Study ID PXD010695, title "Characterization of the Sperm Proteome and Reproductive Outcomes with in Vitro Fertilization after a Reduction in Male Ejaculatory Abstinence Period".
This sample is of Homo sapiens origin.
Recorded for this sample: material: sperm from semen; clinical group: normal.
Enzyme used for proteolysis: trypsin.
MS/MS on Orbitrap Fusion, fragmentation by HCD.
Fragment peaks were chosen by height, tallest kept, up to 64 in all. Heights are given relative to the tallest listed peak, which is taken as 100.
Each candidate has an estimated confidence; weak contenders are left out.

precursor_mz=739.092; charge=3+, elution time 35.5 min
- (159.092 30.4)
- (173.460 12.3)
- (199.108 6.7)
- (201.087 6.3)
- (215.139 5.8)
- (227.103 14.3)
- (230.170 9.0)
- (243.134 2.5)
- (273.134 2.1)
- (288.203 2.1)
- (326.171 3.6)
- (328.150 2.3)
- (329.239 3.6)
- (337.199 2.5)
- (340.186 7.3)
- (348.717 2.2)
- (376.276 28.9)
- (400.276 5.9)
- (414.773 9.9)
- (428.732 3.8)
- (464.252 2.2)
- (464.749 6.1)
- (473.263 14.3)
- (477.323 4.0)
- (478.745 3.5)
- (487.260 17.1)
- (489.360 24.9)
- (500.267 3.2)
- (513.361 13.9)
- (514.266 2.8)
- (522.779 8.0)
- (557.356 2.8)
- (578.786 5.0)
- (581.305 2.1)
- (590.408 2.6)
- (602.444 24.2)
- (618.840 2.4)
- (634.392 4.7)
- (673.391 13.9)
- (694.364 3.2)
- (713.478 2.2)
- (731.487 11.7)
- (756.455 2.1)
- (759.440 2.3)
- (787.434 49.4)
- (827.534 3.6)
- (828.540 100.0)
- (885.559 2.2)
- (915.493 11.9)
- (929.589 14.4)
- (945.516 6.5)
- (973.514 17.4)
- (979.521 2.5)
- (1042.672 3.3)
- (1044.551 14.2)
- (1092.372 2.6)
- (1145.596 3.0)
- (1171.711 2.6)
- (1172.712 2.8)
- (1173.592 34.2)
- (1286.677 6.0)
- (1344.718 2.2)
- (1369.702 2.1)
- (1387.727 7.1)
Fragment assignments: 376.276 is y1 +K[TMT6plex], 489.360 is y2 +L, 602.444 is y3 +L, 731.487 is y4 +E, 828.540 is y5 +P, 414.773 is y5 2+, 929.589 is y6 +T, 1042.672 is y7 +L, 1171.711 is y8 +E, 329.239 is b1 +[TMT6plex]-V, 400.276 is b2 +A, 513.361 is b3 +L, 673.391 is b4 +C[Carbamidomethyl], 787.434 is b5 +N, 973.514 is b6 +W, 1044.551 is b7 +A, 1173.592 is b8 +E, 1286.677 is b9 +L, 1387.727 is b10 +T, 713.478 is y4-H2O, 759.440 is a5, 945.516 is a6, 1145.596 is a8, 199.108 is TP internal, 201.087 is AE internal, 215.139 is LT internal, 227.103 is PE internal, 243.134 is EL internal, 328.150 is TPE internal, 340.186 is PEL internal, 159.092 is immonium W, 230.170 is intact tag, 1172.712 is y8 iso1
Plausible peptides:
1. [TMT6plex]-VALC[Carbamidomethyl]NWAELTPELLK[TMT6plex] (confidence 99%)
Modified residues: a TMT 6/10/11-plex tag on the N-terminus, carbamidomethylation on C4 and a TMT 6/10/11-plex tag on K15
Calculated monoisotopic mass: 2214.2488 Da
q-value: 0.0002
Organism: Homo sapiens
Order not shown by the fragments: none